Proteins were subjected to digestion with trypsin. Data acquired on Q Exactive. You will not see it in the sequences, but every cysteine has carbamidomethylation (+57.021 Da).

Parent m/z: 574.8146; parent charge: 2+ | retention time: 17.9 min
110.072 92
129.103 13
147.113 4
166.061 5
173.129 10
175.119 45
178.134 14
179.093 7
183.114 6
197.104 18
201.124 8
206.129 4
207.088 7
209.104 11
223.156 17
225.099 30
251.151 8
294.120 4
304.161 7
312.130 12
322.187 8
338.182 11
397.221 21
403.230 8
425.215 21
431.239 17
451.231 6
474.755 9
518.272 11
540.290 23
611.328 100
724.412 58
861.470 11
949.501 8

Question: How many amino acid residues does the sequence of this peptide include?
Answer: Length: 10 residues.

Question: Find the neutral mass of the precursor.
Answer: In daltons, 1147.615, from (m/z − 1.00728) × 2.

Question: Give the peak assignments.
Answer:
- 175.119: y1
- 304.161: y2
- 403.230: y3
- 540.290: y4
- 611.328: y5
- 724.412: y6
- 861.470: y7
- 431.239: y7++
- 474.755: y8++
- 518.272: y9++
- 201.124: b2
- 425.215: b4
- 183.114: b2-H2O
- 173.129: a2
- 397.221: a4
- 197.104: internal SH-CO
- 207.088: internal SH-H2O
- 209.104: internal AH
- 223.156: internal HI-CO
- 225.099: internal SH
- 251.151: internal HI
- 294.120: internal SSH-H2O
- 312.130: internal SSH
- 322.187: internal HIA
- 338.182: internal SHI
- 110.072: imm(H)

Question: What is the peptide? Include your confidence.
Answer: LSSHIAHVER (0.99)

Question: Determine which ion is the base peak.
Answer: The ion observed at m/z 611.328 is y5. It represents the last 5 residues (AHVER), charge 1+.

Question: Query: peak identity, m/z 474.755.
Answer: m/z 474.755 is identified as y8++, representing the last 8 residues (SHIAHVER), charge 2+.

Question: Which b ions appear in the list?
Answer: b2 and b4.